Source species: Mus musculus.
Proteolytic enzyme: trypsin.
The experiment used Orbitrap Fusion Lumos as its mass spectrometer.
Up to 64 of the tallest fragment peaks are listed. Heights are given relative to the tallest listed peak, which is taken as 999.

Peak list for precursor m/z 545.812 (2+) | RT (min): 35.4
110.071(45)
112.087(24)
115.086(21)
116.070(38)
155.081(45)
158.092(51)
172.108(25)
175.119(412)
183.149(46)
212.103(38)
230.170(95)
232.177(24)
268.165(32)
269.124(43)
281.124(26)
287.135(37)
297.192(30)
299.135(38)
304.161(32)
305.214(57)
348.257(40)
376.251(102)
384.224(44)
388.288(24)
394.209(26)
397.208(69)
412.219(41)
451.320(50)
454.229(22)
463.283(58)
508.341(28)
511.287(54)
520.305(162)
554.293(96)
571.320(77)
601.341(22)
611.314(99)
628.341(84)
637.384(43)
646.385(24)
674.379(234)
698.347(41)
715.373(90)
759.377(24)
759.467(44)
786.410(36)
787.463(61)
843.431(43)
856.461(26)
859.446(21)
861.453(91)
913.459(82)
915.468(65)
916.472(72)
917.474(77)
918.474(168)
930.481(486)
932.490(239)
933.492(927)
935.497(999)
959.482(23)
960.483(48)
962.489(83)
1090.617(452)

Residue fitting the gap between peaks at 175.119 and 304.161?
The gap comes to 129.042. The residue that fits is glutamate (E), residue mass 129.043.

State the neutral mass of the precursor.
In daltons, 1089.609, from (m/z − 1.00728) × 2.

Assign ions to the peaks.
175.12: y1+, 304.16: y2+, 571.32: y5+, 628.34: y6+, 715.37: y7+, 376.25: b1+, 463.28: b2+, 520.31: b3+, 674.38: b5+, 787.46: b6+, 158.09: y1-NH3+, 287.14: y2-NH3+, 554.29: y5-NH3+, 611.31: y6-NH3+, 698.35: y7-NH3+, 348.26: a1+, 646.39: a5+, 759.47: a6+, 1090.62: precursor+, 212.10: internal GPG, 268.17: internal PGL, 299.14: internal SGPG, 397.21: internal PGLE, 112.09: imm. R-NH3, 305.21: intact tag

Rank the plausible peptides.
(tmtpro)-ASGPGLER
Reliability: high, 99%

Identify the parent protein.
Filamin-C (Flnc, Q8VHX6), residues 1161 to 1168.

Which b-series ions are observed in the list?
b1, b2, b3, b5 and b6.